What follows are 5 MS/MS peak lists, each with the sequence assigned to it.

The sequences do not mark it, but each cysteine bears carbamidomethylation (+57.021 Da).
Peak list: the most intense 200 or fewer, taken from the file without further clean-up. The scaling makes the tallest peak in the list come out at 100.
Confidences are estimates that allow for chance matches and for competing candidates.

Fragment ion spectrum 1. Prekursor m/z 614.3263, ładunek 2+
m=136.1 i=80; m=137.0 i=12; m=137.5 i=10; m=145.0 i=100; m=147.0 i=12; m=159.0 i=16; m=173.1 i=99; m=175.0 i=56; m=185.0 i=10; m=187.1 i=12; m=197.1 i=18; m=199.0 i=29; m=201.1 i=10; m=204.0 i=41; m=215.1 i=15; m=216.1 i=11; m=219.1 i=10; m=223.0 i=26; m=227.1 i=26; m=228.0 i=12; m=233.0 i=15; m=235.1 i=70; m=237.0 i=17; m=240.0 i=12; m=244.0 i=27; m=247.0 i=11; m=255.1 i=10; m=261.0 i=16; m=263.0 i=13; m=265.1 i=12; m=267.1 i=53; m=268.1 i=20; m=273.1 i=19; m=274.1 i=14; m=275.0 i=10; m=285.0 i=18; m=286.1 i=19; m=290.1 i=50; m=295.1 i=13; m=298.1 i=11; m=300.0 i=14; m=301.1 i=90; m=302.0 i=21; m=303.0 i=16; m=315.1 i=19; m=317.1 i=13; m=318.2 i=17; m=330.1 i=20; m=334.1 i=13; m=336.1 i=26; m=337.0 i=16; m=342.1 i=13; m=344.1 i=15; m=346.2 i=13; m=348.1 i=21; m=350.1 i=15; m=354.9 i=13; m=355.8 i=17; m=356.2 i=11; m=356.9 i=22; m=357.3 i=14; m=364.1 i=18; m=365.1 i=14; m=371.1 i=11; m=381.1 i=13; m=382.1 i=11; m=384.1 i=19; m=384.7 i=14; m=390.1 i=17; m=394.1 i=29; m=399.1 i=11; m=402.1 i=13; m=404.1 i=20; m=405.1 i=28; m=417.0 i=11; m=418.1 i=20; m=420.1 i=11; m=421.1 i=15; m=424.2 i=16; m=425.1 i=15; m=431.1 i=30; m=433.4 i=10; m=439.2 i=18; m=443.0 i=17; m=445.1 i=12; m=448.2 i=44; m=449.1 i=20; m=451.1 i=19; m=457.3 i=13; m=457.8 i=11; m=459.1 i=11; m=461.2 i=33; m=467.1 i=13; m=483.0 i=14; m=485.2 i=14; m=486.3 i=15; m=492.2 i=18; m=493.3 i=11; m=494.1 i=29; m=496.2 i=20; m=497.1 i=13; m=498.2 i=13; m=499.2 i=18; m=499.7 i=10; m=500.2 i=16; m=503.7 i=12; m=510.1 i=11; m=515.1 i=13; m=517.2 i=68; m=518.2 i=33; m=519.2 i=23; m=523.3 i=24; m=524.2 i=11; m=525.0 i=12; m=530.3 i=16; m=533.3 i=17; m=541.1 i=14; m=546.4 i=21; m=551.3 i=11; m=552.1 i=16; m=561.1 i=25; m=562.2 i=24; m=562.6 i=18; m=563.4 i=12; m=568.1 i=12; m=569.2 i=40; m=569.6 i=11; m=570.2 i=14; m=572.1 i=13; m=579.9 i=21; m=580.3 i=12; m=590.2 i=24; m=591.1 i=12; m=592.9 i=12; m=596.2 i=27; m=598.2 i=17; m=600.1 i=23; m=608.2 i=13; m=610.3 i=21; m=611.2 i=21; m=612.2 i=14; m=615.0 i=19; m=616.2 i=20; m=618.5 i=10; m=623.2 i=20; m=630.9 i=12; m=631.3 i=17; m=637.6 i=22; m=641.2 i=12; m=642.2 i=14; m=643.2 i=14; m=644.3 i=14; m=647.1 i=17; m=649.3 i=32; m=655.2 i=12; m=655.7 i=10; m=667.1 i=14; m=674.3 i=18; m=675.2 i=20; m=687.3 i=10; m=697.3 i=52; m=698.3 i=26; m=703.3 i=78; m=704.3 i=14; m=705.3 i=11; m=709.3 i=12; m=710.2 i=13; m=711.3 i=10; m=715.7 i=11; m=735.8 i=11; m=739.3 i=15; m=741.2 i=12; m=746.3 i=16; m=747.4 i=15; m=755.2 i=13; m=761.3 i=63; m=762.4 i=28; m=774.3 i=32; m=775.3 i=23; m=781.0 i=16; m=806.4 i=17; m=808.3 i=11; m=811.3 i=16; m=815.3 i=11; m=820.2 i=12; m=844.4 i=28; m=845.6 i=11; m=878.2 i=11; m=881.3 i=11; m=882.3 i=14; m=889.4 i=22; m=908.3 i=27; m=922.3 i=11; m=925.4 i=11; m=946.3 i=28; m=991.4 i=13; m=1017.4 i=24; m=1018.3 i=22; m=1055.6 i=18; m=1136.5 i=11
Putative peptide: TAFFSILM[Oxidation]PGK
Match confidence: very strong
Mods: oxidation on M8
Calculated mass: 1226.6369 Da
Species: Trichodesmium erythraeum
Residues whose order the peaks leave open: T1-A2
Marked peaks: y1 at 147.0 | y2 at 204.0 | y3 at 301.1 | y4 at 448.2 | y5 at 561.1 | y6 at 674.3 | y7 at 761.3 | y8 at 908.3 | y9 at 1055.6 | b2 at 173.1 | b4 at 467.1 | b6-H2O at 649.3 | a2 at 145.0 | a4 at 439.2 | y7 isotope at 762.4

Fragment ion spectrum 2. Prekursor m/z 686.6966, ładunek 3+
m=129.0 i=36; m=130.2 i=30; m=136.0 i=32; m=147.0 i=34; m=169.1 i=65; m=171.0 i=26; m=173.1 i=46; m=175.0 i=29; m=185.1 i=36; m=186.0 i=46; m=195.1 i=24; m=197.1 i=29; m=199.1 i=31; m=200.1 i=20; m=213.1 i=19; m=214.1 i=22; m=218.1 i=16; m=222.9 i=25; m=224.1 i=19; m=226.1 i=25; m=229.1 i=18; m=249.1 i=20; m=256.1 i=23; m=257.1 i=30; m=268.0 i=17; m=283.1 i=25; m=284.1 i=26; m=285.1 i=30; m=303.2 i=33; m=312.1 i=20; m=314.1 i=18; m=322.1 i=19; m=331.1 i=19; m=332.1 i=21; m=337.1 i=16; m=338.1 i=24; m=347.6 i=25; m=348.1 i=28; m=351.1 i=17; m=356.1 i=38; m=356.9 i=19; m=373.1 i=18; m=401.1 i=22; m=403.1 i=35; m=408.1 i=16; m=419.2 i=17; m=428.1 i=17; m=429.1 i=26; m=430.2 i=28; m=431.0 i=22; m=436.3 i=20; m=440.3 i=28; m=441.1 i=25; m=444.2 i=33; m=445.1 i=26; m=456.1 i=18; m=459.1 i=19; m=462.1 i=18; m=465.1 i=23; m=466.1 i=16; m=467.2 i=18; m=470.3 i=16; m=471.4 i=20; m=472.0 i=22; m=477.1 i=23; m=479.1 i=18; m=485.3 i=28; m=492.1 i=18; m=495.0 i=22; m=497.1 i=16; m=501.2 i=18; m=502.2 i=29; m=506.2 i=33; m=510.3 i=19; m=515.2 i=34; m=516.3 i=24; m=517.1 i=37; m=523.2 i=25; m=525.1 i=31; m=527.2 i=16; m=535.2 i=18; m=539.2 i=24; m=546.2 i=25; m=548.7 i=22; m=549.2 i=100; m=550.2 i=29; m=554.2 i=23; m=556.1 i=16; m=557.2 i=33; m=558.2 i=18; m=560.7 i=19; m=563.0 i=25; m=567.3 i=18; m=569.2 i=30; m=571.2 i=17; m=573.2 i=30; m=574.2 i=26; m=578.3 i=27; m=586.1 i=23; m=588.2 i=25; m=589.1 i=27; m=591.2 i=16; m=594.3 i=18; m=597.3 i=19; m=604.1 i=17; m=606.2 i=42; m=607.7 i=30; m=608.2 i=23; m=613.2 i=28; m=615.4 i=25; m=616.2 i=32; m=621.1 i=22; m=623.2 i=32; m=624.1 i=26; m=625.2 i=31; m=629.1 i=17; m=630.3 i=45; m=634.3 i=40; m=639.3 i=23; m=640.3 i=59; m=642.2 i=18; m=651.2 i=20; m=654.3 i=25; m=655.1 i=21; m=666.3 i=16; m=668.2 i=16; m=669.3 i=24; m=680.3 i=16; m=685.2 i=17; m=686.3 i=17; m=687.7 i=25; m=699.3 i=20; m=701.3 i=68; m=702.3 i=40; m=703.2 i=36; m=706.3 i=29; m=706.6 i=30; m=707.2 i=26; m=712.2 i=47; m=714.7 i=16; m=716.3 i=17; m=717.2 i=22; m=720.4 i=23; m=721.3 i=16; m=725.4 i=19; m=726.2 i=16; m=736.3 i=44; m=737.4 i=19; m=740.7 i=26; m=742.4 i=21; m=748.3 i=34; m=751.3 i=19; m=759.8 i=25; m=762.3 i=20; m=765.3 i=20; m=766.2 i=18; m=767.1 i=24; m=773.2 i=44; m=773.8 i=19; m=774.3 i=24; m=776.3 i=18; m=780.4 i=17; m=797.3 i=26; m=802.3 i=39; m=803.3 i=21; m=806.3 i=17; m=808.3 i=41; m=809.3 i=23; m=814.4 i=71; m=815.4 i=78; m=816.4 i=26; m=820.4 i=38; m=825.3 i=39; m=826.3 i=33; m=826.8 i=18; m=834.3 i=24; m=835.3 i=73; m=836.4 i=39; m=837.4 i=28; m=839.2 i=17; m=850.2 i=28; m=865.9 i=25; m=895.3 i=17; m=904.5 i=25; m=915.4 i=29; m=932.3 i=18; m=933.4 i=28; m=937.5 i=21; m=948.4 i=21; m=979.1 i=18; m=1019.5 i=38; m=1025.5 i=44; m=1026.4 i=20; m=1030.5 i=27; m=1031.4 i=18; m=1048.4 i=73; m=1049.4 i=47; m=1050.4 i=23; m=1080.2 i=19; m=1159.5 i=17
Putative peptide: EGNPHVWLDPVLAQQQVK
Match confidence: very strong
Mods: none
Calculated mass: 2057.0694 Da
Species: Trichodesmium erythraeum
Residues whose order the peaks leave open: E1-H5, Q15-V17
Marked peaks: y1 at 147.0 | y4 at 502.2 | y5 at 630.3 | y6 at 701.3 | y7 at 814.4 | y9^2+ at 506.2 | b5 at 535.2 | b6 at 634.3 | b7 at 820.4 | b8 at 933.4 | b9 at 1048.4 | b10^2+ at 573.2 | b11^2+ at 623.2 | y1-H2O at 129.0 | y3-H2O at 356.1 | b5-H2O at 517.1 | b6-H2O at 616.2 | b7-H2O at 802.3 | b8-H2O at 915.4 | y6 isotope at 702.3 | b9 isotope at 1049.4

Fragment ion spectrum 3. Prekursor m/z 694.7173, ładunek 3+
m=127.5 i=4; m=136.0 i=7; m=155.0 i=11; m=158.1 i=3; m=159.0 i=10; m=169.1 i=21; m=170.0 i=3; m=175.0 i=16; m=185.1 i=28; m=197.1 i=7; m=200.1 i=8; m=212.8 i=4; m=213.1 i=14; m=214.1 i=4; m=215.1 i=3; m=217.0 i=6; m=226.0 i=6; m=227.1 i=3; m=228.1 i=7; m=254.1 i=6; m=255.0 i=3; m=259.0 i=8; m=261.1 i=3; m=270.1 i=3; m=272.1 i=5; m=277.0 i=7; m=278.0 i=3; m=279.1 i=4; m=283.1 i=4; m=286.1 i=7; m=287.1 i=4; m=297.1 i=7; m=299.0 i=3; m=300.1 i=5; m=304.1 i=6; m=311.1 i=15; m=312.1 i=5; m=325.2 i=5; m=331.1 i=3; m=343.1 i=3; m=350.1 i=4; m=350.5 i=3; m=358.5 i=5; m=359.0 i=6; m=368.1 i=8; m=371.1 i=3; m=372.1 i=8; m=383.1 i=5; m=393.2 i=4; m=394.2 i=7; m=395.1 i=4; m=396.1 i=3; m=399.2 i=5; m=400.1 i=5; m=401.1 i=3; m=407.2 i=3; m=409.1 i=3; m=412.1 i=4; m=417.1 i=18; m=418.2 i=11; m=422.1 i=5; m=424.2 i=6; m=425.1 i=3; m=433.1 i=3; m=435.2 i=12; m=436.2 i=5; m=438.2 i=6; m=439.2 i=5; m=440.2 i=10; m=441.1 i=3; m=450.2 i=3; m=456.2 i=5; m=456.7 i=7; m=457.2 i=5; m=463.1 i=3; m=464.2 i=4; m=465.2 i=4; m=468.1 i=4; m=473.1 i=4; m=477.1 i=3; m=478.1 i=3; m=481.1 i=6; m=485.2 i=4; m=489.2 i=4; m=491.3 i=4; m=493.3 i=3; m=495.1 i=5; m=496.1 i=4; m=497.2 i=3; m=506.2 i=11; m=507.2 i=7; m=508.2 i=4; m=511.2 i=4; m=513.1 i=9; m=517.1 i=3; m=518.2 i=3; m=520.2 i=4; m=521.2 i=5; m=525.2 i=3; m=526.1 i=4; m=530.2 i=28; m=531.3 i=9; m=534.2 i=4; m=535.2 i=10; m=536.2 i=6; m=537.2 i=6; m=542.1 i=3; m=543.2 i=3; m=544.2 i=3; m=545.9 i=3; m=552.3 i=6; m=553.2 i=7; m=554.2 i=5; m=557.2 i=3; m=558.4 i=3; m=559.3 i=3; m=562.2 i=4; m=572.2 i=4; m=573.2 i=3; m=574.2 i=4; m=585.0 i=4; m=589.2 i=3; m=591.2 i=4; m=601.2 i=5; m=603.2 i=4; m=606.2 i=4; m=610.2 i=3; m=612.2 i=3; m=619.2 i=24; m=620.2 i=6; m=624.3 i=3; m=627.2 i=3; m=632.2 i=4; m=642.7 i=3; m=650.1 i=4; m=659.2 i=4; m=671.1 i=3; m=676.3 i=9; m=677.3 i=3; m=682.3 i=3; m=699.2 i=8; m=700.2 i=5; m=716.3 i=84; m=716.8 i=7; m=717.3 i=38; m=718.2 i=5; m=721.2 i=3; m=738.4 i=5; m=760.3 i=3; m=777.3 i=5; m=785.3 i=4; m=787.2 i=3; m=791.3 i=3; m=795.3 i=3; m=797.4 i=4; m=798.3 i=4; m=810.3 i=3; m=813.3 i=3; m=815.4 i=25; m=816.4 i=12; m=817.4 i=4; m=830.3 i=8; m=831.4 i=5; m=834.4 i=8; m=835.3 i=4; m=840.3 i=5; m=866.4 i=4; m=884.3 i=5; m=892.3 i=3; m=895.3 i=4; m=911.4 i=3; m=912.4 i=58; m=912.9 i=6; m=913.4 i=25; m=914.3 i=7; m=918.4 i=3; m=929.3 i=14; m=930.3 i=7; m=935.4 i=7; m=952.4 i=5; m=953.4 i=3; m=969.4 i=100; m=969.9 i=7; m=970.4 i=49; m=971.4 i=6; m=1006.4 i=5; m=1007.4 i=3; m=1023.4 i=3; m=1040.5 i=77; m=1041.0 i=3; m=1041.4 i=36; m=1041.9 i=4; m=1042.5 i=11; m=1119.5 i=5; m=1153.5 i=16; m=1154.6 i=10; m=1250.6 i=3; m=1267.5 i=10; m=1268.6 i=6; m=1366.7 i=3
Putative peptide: VLYDAGPVNLAGPVWLLER
Match confidence: very strong
Mods: none
Calculated mass: 2081.1310 Da
Species: Trichodesmium erythraeum
Residues whose order the peaks leave open: V1-L2, Y3-A5, P7-N9, P13-W15
Marked peaks: y1 at 175.0 | y2 at 304.1 | y3 at 417.1 | y4 at 530.2 | y7 at 912.4 | y8 at 969.4 | y9 at 1040.5 | y10 at 1153.5 | b2 at 213.1 | b5 at 562.2 | b6 at 619.2 | b9 at 929.3 | a2 at 185.1 | y5 or b7 at 716.3 | y6 or b8 at 815.4 | b13 or y11 at 1267.5 | imm. Y at 136.0 | imm. W at 159.0 | y4 isotope at 531.3 | b6 isotope at 620.2 | b9 isotope at 930.3 | y10 isotope at 1154.6

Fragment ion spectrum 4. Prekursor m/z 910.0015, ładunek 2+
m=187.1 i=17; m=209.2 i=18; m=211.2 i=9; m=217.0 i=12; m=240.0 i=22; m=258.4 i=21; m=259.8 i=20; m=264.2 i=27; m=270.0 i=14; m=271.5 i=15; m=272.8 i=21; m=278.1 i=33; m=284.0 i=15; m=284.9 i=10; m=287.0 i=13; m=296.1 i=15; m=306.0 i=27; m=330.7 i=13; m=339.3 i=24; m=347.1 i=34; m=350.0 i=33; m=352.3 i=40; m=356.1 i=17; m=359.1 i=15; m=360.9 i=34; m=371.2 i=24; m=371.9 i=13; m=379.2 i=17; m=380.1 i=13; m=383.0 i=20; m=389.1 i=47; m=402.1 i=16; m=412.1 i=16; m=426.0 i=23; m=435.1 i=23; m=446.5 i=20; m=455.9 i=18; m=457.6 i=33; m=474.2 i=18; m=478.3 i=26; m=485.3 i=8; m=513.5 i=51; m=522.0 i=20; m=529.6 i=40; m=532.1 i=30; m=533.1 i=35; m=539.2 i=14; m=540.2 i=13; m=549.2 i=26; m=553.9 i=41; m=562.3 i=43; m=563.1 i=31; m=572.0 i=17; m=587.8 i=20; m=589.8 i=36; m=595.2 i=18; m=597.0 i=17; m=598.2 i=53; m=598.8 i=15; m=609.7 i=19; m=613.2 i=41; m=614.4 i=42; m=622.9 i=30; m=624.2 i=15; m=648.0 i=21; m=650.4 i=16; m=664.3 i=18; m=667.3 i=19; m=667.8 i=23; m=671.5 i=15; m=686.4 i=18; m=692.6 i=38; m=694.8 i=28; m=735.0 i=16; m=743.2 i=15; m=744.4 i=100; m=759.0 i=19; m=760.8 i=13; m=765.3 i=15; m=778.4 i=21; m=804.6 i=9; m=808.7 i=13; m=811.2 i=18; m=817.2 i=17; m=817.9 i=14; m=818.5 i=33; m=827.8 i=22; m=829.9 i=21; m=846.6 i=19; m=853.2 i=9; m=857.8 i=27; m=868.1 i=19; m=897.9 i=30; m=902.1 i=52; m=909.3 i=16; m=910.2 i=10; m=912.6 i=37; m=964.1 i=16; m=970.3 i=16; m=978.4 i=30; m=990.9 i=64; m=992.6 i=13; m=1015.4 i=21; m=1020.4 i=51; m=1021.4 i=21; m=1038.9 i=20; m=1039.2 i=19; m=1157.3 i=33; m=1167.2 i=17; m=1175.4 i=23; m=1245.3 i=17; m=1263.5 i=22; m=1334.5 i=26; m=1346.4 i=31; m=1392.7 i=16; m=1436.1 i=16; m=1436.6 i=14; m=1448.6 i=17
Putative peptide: DAALSVLEYLQNLITR
Match confidence: strong
Mods: none
Calculated mass: 1817.9887 Da
Species: Trichodesmium erythraeum
Residues whose order the peaks leave open: D1-A2, A3-L4, S5-E8, Y9-L10, Q11-L13, I14-R16
Marked peaks: y3 at 389.1 | y6 at 744.4 | y8 at 1020.4 | y12 at 1448.6 | b2 at 187.1 | b4 at 371.2 | y4-NH3 at 485.3 | b3-H2O at 240.0 | b6-H2O at 539.2 | y8 isotope at 1021.4

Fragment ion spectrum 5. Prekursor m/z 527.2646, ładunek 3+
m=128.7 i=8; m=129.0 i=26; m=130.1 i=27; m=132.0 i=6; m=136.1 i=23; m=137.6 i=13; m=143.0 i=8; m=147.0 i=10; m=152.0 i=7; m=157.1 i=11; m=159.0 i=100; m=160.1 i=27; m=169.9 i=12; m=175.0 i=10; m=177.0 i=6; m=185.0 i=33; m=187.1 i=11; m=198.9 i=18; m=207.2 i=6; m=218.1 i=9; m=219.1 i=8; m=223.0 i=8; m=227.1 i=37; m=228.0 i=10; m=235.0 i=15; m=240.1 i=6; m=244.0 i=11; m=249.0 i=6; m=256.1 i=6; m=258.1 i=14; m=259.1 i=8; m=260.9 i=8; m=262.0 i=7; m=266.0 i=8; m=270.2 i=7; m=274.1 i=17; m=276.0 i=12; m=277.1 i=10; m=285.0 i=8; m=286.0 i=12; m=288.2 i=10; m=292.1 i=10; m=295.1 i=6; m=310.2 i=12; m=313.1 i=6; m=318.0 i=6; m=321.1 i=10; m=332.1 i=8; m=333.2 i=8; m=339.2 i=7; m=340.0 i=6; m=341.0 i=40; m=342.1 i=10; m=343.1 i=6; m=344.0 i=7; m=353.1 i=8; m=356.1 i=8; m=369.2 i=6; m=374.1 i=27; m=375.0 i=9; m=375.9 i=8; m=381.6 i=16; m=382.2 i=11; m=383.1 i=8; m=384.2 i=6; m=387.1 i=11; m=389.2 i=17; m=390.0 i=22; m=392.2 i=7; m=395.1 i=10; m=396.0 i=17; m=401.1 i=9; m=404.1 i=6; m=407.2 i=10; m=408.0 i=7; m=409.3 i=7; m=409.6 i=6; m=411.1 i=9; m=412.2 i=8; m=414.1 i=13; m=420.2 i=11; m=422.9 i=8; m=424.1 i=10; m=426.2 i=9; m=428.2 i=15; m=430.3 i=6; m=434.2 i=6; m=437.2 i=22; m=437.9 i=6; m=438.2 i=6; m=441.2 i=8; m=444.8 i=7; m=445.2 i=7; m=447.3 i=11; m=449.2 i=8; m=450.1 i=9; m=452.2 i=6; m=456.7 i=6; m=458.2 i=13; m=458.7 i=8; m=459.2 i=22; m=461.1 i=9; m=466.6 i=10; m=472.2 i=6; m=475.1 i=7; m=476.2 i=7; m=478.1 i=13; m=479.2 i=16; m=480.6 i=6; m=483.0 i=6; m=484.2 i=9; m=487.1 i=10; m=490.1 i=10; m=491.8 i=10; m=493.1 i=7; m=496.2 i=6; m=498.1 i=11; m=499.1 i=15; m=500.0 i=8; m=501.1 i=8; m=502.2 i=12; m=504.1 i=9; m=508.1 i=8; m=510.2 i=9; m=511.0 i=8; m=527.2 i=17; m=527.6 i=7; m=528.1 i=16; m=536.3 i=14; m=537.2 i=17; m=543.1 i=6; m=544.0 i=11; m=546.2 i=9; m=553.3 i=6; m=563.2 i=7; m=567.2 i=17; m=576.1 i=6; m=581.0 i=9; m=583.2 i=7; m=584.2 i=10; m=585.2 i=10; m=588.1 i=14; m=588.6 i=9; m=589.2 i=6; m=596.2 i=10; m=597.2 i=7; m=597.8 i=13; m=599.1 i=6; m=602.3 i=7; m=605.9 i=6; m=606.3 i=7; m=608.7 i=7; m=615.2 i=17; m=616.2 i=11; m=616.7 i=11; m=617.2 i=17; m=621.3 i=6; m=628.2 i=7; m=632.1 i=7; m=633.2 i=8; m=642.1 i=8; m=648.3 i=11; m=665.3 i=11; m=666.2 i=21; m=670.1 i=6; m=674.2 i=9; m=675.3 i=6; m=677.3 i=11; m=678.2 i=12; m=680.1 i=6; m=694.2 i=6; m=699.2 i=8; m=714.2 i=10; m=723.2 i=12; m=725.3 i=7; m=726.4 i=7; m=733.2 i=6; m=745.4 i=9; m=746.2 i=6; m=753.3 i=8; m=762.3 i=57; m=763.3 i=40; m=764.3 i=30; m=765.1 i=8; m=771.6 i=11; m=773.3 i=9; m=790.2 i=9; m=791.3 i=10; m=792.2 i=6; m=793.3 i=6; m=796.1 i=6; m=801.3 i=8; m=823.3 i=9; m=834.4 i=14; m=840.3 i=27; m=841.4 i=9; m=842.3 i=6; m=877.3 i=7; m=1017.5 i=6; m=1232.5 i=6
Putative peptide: KYPENWPEFLEK
Match confidence: very strong
Mods: none
Calculated mass: 1578.7718 Da
Species: Trichodesmium erythraeum
Residues whose order the peaks leave open: K1-Y2, P3-N5, F9-L10
Marked peaks: y1 at 147.0 | y2 at 276.0 | y4 at 536.3 | y5 at 665.3 | y6 at 762.3 | y6^2+ at 381.6 | b2 at 292.1 | b5 at 632.1 | b7^2+ at 458.2 | b2-H2O at 274.1 | y3 or b3 at 389.2 | y9^2+ or b9^2+ at 596.2 | imm. Y at 136.1 | imm. W at 159.0

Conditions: Taxonomy: Trichodesmium erythraeum IMS101. Sample conditions: strain: IMS101. Digested with trypsin. Mass spectrometer: Orbitrap Fusion. MS2 resolution: low (0.5 m/z tolerance).